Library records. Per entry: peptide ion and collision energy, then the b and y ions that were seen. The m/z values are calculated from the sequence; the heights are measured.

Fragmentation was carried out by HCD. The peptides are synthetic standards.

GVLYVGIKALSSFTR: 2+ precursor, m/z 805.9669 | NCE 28
157.097[59] [b2]
175.119[74] [y1]
270.181[587] [b3]
276.167[19] [y2]
423.235[30] [y3]
433.245[472] [b4]
455.261[35] [y8++]
510.267[74] [y4]
532.313[199] [b5]
540.314[166] [y10++]
589.334[162] [b6]
589.848[346] [y11++]
597.299[171] [y5]
671.380[548] [y12++]
702.419[153] [b7]
710.383[185] [y6]
727.922[558] [y13++]
777.456[33] [y14++]
781.420[510] [y7]
830.513[23] [b8]
901.551[99] [b9]
909.515[583] [y8]
1014.635[64] [b10]
1022.599[144] [y9]
1079.621[1000] [y10]
1101.667[27] [b11]
1178.689[378] [y11]
1341.753[165] [y12]
1436.815[12] [b14]
1454.837[30] [y13]

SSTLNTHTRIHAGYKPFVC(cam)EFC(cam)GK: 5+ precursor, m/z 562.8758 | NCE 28
147.113[152] [y1]
175.071[1000] [b2]
204.134[174] [y2]
364.165[176] [y3]
400.657[130] [y6++]
511.233[229] [y4]
567.262[91] [y14+++]
572.252[264] [y9++]
640.276[198] [y5]
690.673[361] [y17+++]
736.359[409] [y18+++]
746.342[192] [y12++]
770.042[354] [y19+++]
770.387[514] [b14++]
781.860[196] [y13++]
800.307[523] [y6]
808.056[913] [y20+++]
850.390[101] [y14++]
899.375[154] [y7]
1143.496[148] [y9]

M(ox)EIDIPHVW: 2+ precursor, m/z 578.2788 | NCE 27
205.097[165] [y1]
277.085[642] [b2]
304.166[200] [y2]
390.169[481] [b3]
426.700[418] [b7++]
440.240[33] [y7++]
441.224[103] [y3]
476.234[147] [b8++]
505.196[278] [b4]
538.277[1000] [y4]
618.280[118] [b5]
651.361[228] [y5]
715.333[53] [b6]
766.388[682] [y6]
852.392[96] [b7]
879.472[584] [y7]
951.460[54] [b8]
1008.515[120] [y8]

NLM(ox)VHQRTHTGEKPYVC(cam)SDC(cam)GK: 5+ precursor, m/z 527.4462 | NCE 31
147.113[248] [y1]
182.586[56] [y3++]
204.134[281] [y2]
228.134[147] [b2]
363.631[218] [y6++]
364.165[780] [y3]
448.232[57] [b7++]
474.230[59] [b12+++]
474.238[59] [b4]
479.192[207] [y4]
543.223[371] [y9++]
566.224[733] [y5]
607.271[122] [y10++]
611.297[94] [b5]
632.289[151] [y16+++]
674.976[208] [y17+++]
700.303[188] [y12++]
720.662[333] [y18+++]
726.255[1000] [y6]
750.827[130] [y13++]
753.685[164] [y19+++]
757.353[719] [b19+++]
825.323[276] [y7]
1085.439[180] [y9]

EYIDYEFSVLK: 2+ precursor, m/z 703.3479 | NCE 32
147.113[261] [y1]
260.197[243] [y2]
293.113[635] [b2]
359.265[113] [y3]
446.297[255] [y4]
521.224[74] [b4]
593.366[376] [y5]
722.408[326] [y6]
885.472[481] [y7]
1000.499[1000] [y8]
1113.583[418] [y9]

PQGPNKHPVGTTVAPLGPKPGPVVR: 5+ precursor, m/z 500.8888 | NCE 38
175.119[125] [y1]
226.119[243] [b2]
235.658[30] [y4++]
264.169[11] [y5++]
274.187[23] [y2]
283.140[71] [b3]
283.848[4] [y8+++]
286.152[5] [b8+++]
312.695[67] [y6++]
338.182[8] [b10+++]
372.901[182] [y11+++]
376.742[39] [y7++]
380.193[26] [b4]
380.198[26] [b7++]
425.269[37] [y8++]
428.725[28] [b8++]
453.780[469] [y9++]
470.309[65] [y4]
478.259[82] [b9++]
494.236[16] [b5]
506.770[38] [b10++]
510.322[363] [y10++]
527.330[115] [y5]
557.294[79] [b11++]
558.848[569] [y11++]
594.367[99] [y12++]
607.817[158] [b12++]
622.331[37] [b6]
624.383[1000] [y6]
657.352[60] [b13++]
692.870[31] [b14++]
752.478[59] [y7]
759.390[40] [b7]
849.531[70] [y8]
906.552[134] [y9]
955.511[13] [b9]
1012.532[5] [b10]
1019.636[35] [y10]

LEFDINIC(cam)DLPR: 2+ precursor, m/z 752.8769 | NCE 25
175.119[29] [y1]
243.134[846] [b2]
272.172[441] [y2]
385.256[163] [y3]
390.202[109] [b3]
444.224[11] [y7++]
500.283[125] [y4]
500.766[64] [y8++]
505.229[394] [b4]
618.313[194] [b5]
631.814[374] [y10++]
660.313[742] [y5]
696.335[41] [y11++]
732.356[127] [b6]
773.397[332] [y6]
845.440[110] [b7]
887.440[1000] [y7]
1000.524[271] [y8]
1005.471[16] [b8]
1115.551[323] [y9]
1120.498[40] [b9]
1233.582[34] [b10]
1262.620[487] [y10]
1391.662[20] [y11]

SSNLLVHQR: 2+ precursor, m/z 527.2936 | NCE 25
175.071[61] [b2]
175.119[83] [y1]
289.114[342] [b3]
303.178[248] [y2]
326.698[21] [y5++]
383.240[107] [y6++]
402.198[378] [b4]
440.236[671] [y3]
440.238[671] [b8++]
483.778[197] [y8++]
515.282[208] [b5]
539.305[938] [y4]
614.351[86] [b6]
652.389[1000] [y5]
751.410[109] [b7]
765.473[298] [y6]
879.516[161] [y7]

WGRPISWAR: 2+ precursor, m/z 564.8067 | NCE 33
175.119[675] [y1]
244.108[43] [b2]
246.156[36] [y2]
365.206[52] [y6++]
400.209[407] [b3]
432.235[33] [y3]
442.232[33] [b7++]
443.256[64] [y7++]
471.767[49] [y8++]
477.751[20] [b8++]
519.267[95] [y4]
610.346[49] [b5]
632.352[40] [y5]
697.378[111] [b6]
729.404[1000] [y6]
883.457[134] [b7]
954.494[249] [b8]

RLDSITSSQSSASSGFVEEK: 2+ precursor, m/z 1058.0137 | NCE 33
147.113[229] [y1]
276.155[764] [y2]
385.219[1000] [b3]
405.198[292] [y3]
504.266[260] [y4]
585.336[285] [b5]
773.415[251] [b7]
795.388[228] [y7]
988.506[386] [b9]
1040.490[805] [y10]
1233.607[362] [b12]
1320.639[250] [b13]

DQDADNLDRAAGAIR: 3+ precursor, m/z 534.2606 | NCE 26
175.119[19] [y1]
244.093[180] [b2]
357.722[49] [y7++]
359.120[49] [b3]
415.236[57] [y8++]
416.262[59] [y4]
430.157[8] [b4]
471.778[41] [y9++]
487.299[11] [y5]
528.799[132] [y10++]
558.336[8] [y6]
586.313[234] [y11++]
621.831[313] [y12++]
679.345[1000] [y13++]

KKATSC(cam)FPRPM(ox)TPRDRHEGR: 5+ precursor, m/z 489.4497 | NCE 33
129.102[1000] [b2++]
175.119[242] [y1]
232.140[111] [y2]
257.197[70] [b2]
327.675[48] [y5++]
341.513[40] [y8+++]
361.183[61] [y3]
412.210[23] [b7++]
498.242[39] [y4]
540.943[85] [y13+++]
643.309[91] [y15+++]
672.320[273] [y16+++]
706.002[222] [y17+++]
729.681[107] [y18+++]

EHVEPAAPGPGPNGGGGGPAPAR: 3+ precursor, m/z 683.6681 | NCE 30
175.119[57] [y1]
246.156[14] [y2]
256.153[32] [y5++]
267.109[202] [b2]
284.664[10] [y6++]
332.158[5] [b6++]
343.209[150] [y3]
366.177[255] [b3]
367.677[18] [b7++]
414.246[12] [y4]
416.203[8] [b8++]
444.714[18] [b9++]
493.241[7] [b10++]
495.220[356] [b4]
504.254[321] [y12++]
511.299[106] [y5]
521.751[7] [b11++]
532.765[54] [y13++]
568.320[60] [y6]
570.278[6] [b12++]
581.292[736] [y14++]
609.802[123] [y15++]
625.342[80] [y7]
655.810[16] [b14++]
658.329[1000] [y16++]
663.310[134] [b6]
682.363[126] [y8]
693.847[52] [y17++]
712.831[32] [b16++]
734.347[615] [b7]
739.385[165] [y9]
769.853[82] [b18++]
777.892[28] [y19++]
796.406[273] [y10]
831.400[19] [b8]
888.421[206] [b9]
910.449[98] [y11]
1007.502[171] [y12]
1042.495[82] [b11]
1064.523[112] [y13]
1161.576[44] [y14]
1218.597[57] [y15]
1315.650[16] [y16]